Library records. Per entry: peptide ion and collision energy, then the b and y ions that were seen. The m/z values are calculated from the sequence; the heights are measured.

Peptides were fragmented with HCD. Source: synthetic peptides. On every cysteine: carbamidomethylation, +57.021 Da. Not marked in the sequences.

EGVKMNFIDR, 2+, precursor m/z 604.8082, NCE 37
175.12 0.560 y1, 187.07 0.210 b2, 286.14 0.020 b3, 290.15 0.080 y2, 403.23 0.090 y3, 462.24 0.240 y7^2, 540.29 0.020 y9^2, 545.28 0.040 b5, 550.30 0.180 y4, 664.34 0.560 y5
795.38 1.000 y6, 923.48 0.440 y7, 1022.55 0.040 y8

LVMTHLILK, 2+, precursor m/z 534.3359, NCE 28
147.11 0.667 y1, 213.16 0.381 b2, 260.20 0.095 y2, 344.20 0.036 b3, 362.74 0.024 y6^2, 373.28 0.024 y3, 428.26 0.369 y7^2, 477.79 0.250 y8^2, 486.36 0.048 y4, 582.31 0.036 b5
623.42 0.119 y5, 695.39 0.095 b6, 724.47 0.286 y6, 808.47 0.095 b7, 855.51 1.000 y7, 954.58 0.107 y8

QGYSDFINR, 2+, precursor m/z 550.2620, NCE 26
175.12 0.140 y1, 186.09 0.170 b2, 275.16 0.010 y4^2, 289.16 0.570 y2, 349.15 0.220 b3, 376.19 0.050 y6^2, 402.25 0.480 y3, 436.18 0.020 b4, 457.72 0.110 y7^2, 549.31 0.930 y4
551.21 0.020 b5, 664.34 0.690 y5, 751.37 1.000 y6, 914.44 0.380 y7, 971.46 0.240 y8